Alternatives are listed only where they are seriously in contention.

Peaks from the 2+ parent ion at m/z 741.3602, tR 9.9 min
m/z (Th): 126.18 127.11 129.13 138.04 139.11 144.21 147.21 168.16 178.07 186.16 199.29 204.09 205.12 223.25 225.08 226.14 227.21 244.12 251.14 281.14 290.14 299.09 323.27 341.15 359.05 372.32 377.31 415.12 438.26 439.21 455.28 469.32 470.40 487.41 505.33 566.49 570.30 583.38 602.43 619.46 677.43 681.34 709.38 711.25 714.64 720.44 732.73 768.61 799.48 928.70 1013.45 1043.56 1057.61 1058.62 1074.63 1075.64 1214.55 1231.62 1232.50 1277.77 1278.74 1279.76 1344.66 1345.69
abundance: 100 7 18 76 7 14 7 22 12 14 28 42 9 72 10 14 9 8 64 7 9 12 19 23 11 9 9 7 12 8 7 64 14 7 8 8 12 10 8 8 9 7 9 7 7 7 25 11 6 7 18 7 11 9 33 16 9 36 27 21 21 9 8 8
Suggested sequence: HLSTC[Carbamidomethyl]DGQNPPKK (high)
Mods: carbamidomethylation on C5
Formula: C61H100N20O21S
Calculated mass: 1480.7093 Da
Mass error: -2.3 ppm
Backbone bonds with an ion: 9 of 12
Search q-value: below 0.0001
Protein's organism: Homo sapiens
Ion assignments:
y1-H2O 129.13
y1 147.21
a2 223.25
b2 251.14
y3 372.32
y4 469.32
y4 13C 470.40
y5-NH3 566.49
y5 583.38
y6 711.25
y7 768.61
b9 1013.45
y9 1043.56
y11-NH3 1214.55
y11 1231.62
y11 13C 1232.50
y12 1344.66
y12 13C 1345.69

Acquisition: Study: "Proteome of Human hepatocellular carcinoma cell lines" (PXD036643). The sample is from Homo sapiens. Sample details: run type: fraction series; strain: HCCLM3; material: cultured cells; health: hepatocellular carcinoma; medium: DMEM with 10% fetal bovine serum; extract: whole-cell lysate tryptic peptides, high-pH reversed-phase fractionated; fraction: 1. The protease here was trypsin. MS instrument: Q Exactive HF | fragmentation: HCD. The fragment scans are low resolution (about ±0.5 m/z).